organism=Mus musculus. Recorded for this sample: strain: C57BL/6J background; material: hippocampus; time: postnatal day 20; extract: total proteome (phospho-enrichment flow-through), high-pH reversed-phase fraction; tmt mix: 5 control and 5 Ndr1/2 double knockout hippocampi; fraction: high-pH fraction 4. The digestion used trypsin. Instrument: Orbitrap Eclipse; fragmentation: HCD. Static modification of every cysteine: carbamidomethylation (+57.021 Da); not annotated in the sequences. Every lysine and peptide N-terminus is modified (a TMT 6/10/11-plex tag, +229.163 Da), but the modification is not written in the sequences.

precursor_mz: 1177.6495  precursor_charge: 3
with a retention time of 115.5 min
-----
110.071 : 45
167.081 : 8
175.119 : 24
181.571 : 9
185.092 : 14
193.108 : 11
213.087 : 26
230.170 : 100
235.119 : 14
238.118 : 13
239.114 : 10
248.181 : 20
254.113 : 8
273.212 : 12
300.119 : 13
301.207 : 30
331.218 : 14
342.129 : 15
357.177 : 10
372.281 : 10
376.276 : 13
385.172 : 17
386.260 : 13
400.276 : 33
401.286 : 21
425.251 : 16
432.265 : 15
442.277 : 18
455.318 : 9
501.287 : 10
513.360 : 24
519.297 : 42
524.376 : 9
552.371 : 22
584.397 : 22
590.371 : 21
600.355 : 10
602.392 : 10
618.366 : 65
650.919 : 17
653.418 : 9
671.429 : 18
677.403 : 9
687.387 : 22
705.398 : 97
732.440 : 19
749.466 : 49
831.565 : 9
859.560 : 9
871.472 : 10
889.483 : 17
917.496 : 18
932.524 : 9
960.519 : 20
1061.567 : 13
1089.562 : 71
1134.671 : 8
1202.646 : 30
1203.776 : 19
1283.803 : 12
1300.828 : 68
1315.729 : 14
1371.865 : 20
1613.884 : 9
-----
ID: TTSVSPSAELLPDSTSEEVAPPKPPLPGIR (99%)
Molecular formula: C151[13C]8H262N36[15N]2O51; Monoisotopic mass: 3529.9285 Da; Precursor mass error: -0.5 ppm; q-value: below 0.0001; Source protein: CRK SH3-binding GNRP (Rapgef1, Q3UHC1); Protein's organism: Mus musculus; Precursor neutral mass: 3529.927 Da
Peaks accounted for:
167.08,int SP-H2O
175.12,y1
185.09,int SP
213.09,int PD
230.17,whole tag
300.12,int PDS
331.22,b1
385.17,int PSAE
425.25,y4-NH3
432.27,b2
442.28,y4
455.32,int PK
501.29,b3-H2O
519.30,b3
552.37,int PPK
590.37,a4
600.36,b4-H2O
602.39,y9(2+)
618.37,b4
650.92,y10(2+)
677.40,a5
687.39,b5-H2O
705.40,b5
732.44,y7-NH3
749.47,y7
859.56,int PPKPPL
871.47,b7-H2O
889.48,b7
932.52,a8
960.52,b8
1061.57,a9
1089.56,b9
1202.65,b10
1203.78,y9
1283.80,y10-NH3
1300.83,y10
1315.73,b11
1371.87,y11
Likely interfering peptide: AVLASMDNENM[Oxidation]HTPDIGGQGTTSQAIQDIIR [z=3] - b2 400.28, y3 401.29, b3 513.36, b4 584.40, b5 671.43, b7 917.50